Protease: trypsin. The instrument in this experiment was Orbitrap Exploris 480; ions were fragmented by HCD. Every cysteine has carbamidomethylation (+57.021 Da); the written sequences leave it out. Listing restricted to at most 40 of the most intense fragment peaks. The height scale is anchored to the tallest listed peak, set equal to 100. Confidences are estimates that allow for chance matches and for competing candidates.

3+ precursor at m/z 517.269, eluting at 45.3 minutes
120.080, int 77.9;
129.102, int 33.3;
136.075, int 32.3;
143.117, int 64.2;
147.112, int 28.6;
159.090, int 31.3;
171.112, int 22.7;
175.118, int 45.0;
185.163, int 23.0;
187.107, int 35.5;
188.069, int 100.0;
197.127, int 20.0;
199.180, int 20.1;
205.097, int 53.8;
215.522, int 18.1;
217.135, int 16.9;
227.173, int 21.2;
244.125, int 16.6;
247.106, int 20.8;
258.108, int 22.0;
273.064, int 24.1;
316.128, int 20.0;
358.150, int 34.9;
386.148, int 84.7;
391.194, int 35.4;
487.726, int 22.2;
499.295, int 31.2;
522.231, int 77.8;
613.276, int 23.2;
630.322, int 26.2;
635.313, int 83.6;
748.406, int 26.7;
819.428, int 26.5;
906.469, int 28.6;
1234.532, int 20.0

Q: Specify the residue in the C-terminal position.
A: Arginine (R).

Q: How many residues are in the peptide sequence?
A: Length: 15 residues.

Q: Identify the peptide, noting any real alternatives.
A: {"AVESTGVSALLMESR": "99%"}

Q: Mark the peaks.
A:
mz,ion
635.313,y5
522.231,y4
143.117,a2
175.118,y1
391.194,y3
906.469,y8
748.406,y6
819.428,y7
171.112,b2

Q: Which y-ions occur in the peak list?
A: y1, y3, y4, y5, y6, y7 and y8.

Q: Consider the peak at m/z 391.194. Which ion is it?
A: At m/z 391.194 the ion is y3, which denotes the last 3 residues (ESR), charge 1+.

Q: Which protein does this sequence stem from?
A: Beta-catenin-like protein hmp-2 (hmp-2, O44326), residues 575 to 589.